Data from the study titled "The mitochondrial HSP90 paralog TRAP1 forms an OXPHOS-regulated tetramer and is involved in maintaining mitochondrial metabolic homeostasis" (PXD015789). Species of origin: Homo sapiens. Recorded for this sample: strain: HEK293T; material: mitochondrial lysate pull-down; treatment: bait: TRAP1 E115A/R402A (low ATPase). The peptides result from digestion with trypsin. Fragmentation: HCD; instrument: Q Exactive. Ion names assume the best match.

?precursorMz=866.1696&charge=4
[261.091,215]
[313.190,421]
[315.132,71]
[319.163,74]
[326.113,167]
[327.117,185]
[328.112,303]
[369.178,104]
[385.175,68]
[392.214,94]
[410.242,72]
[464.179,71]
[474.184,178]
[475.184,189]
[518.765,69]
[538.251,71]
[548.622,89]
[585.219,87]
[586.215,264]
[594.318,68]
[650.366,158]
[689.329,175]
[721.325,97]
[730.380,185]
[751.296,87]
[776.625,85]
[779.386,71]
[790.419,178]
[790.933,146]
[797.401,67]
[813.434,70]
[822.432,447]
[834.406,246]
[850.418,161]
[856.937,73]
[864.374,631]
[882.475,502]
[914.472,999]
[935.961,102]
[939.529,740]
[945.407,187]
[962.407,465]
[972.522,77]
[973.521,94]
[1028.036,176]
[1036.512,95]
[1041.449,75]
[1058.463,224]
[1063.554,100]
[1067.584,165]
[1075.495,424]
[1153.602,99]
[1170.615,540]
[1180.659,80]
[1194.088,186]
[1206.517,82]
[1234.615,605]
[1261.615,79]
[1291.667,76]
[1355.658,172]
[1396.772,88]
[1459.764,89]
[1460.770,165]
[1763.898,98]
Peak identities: 313.190 [internal-SPK]; 315.132 [internal-EAN]; 369.178 [internal-PSPS]; 410.242 [internal-PSPK]; 464.179 [internal-SFND]; 518.765 [y9^2+]; 548.622 [y15^3+]; 650.366 [y5]; 730.380 [y13^2+]; 813.434 [y15-H2O^2+]; 822.432 [y15^2+]; 834.406 [y7-H2O]; 856.937 [y16-H2O^2+]; 882.475 [y17-CH4SO^2+]; 914.472 [y17^2+]; 962.407 [b9]; 972.522 [y9-CH4SO]; 973.521 [y9-CH4SO M+1]; 1028.036 [y19^2+]; 1036.512 [y9]; 1058.463 [b10-NH3]; 1063.554 [y20^2+]; 1075.495 [b10]; 1170.615 [y11-CH4SO]; 1206.517 [b11]; 1234.615 [y11]; 1261.615 [b24^2+]; 1355.658 [y25-H2O^2+]; 1459.764 [y13]; 1460.770 [y13 M+1]
Proposed peptide: NVGNNSFNDIMEANLPSPSPKPTPSSDM(+15.99)TVRK selected as M+1, probability 0.90
Formula: C145H234N42O52S2; Intensity explained: 56%; Source protein: Arf-GAP with SH3 domain, ANK repeat and PH domain-containing protein 1 (ASAP1, Q9ULH1); Position in protein: 509-540; Organism: Homo sapiens; Stretches of unproven order: N1-D9, N14-L15, P16-S17, P18-S19, P20-K21, P22-T23, S25-D27, M28-K32